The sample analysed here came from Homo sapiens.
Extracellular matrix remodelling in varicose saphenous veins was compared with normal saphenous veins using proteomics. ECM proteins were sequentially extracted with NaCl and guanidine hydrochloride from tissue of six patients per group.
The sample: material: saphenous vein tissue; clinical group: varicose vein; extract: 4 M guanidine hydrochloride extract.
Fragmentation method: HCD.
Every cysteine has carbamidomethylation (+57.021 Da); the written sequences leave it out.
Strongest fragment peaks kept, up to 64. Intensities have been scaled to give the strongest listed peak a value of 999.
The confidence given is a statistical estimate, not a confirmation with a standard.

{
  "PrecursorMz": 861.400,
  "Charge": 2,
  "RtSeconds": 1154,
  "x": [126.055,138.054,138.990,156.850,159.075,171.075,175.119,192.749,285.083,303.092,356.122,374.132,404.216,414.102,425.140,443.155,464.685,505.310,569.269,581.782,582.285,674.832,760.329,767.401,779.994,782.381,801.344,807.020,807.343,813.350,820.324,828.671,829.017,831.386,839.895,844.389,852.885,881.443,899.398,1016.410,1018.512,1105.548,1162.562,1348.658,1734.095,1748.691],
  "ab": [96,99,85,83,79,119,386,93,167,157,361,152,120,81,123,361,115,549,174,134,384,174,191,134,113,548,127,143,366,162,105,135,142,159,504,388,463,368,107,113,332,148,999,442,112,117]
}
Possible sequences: {"(carb)-DGSASVGSHNFDTTKR": "99%"}
Chemical formula: C69H108N24O28; Bond coverage: 10 of 15; Organism: Homo sapiens; Stretches of unproven order: G2-S3, S5-V6, F11-D12, T13-K15
Explained peaks: internal SA (159.075); y1+ (175.119); b3-H2O+ (285.083); b3+ (303.092); b4-H2O+ (356.122); b4+ (374.132); b5-H2O+ (443.155); y4+ (505.310); y10++ (581.782); y12++ (674.832); y6+ (767.401); y15++ (782.381); precursor-NH3++ (852.885); y7+ (881.443); y8+ (1018.512); y9+ (1105.548); y10+ (1162.562); y12+ (1348.658)